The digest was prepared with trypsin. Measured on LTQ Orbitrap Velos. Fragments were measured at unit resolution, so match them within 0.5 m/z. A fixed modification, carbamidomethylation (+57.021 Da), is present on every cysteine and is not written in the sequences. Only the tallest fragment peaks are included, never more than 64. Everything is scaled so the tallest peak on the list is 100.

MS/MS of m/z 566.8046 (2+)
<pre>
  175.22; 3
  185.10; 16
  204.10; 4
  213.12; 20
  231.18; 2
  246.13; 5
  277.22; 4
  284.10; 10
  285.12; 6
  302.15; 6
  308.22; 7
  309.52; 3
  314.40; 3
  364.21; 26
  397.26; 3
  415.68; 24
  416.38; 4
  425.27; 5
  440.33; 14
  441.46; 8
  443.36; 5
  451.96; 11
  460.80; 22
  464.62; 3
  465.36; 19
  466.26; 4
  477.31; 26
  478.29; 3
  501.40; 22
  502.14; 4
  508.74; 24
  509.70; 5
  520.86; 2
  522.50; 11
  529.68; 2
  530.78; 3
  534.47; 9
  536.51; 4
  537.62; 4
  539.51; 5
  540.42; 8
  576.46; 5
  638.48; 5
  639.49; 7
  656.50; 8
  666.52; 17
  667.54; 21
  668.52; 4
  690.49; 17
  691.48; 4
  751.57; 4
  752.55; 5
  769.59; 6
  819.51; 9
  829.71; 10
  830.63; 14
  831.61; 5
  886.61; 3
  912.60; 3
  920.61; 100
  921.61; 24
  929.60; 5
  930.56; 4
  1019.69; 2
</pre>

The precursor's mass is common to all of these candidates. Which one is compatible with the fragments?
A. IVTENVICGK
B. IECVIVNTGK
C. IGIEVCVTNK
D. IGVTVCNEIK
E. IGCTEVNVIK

A, IVTENVICGK. Tally of matched b and y ions: 15 for A, 4 for B, 4 for C, 1 for D and 1 for E.

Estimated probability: 99%
Identified fragments: 204.10 -> y2+; 364.21 -> y3+; 477.31 -> y4+; 576.46 -> y5+; 690.49 -> y6+; 819.51 -> y7+; 920.61 -> y8+; 460.80 -> y8++; 1019.69 -> y9+; 213.12 -> b2+; 314.40 -> b3+; 443.36 -> b4+; 656.50 -> b6+; 769.59 -> b7+; 929.60 -> b8+; 451.96 -> y8-H2O++; 501.40 -> y9-H2O++; 425.27 -> b4-H2O+; 540.42 -> b5-NH3+; 638.48 -> b6-H2O+; 639.49 -> b6-NH3+; 751.57 -> b7-H2O+; 752.55 -> b7-NH3+; 912.60 -> b8-NH3+; 478.29 -> y4+ isotope; 691.48 -> y6+ isotope; 921.61 -> y8+ isotope; 930.56 -> b8+ isotope